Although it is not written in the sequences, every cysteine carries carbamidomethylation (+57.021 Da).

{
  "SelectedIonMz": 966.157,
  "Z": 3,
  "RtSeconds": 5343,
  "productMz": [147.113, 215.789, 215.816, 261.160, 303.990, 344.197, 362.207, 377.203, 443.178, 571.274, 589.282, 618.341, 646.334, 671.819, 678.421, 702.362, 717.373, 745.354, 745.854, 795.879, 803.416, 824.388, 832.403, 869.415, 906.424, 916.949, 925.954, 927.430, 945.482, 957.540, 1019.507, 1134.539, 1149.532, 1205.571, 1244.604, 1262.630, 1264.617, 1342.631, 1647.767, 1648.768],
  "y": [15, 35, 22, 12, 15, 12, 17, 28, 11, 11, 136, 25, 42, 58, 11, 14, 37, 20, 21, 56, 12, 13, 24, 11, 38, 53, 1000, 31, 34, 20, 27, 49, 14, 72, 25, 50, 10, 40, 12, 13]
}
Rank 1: LLESEPPAVTLVPEQFSNANVDQSSPK
Match probability: 55%
Observed mass: 2895.449 Da
Interpreted peaks:
mz,ion
147.113,y1+
945.482,y9+
1647.767,y15+
824.388,y15++
1262.630,y24-NH3++
1648.768,y15+ isotope

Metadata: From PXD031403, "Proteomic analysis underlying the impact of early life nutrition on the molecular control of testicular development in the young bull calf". Organism(s): Bos taurus. Recorded for this sample: material: testes parenchyma. The proteins underwent trypsin digestion. Instrument: Q Exactive (fragmentation by HCD).